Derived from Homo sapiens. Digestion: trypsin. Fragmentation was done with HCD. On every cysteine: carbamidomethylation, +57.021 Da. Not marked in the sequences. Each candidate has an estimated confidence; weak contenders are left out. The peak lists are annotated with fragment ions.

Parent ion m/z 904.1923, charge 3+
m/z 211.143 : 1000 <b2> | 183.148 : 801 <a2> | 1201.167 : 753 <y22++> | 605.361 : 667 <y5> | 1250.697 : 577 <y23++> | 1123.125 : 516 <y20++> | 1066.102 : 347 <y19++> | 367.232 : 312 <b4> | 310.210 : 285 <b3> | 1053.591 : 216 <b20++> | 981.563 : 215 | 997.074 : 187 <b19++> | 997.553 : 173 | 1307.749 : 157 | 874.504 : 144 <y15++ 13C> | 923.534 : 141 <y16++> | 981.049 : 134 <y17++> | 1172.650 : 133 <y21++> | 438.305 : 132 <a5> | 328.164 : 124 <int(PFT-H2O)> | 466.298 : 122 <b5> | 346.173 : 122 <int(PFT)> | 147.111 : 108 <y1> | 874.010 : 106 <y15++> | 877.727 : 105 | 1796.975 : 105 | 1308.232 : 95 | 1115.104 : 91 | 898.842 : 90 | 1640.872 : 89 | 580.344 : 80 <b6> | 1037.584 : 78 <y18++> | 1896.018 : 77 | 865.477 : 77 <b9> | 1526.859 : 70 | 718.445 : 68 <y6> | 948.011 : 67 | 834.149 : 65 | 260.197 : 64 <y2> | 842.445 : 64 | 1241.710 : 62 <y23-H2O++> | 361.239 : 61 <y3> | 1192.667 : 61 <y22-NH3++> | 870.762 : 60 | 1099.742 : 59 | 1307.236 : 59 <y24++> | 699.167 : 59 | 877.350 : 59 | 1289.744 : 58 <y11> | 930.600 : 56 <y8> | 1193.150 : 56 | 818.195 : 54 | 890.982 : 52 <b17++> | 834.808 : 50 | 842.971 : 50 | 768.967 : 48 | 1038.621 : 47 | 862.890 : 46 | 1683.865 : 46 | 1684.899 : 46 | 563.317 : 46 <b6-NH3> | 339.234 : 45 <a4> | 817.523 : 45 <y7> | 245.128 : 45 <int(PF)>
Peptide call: PLVGVNGLDVTSLRPFDLVIPFTIK
Certainty: 99%
Molecular formula: C128H208N30O34
Calculated monoisotopic mass: 2709.5469 Da
Explained intensity: 79%
Bond coverage: 18 of 24
From protein: Filamin-A (FLNA, P21333)
Protein positions: 1776-1800
Neutral mass: 2709.555 Da
Residues the ladder does not order: T11-R14, P15-D17, P21-F22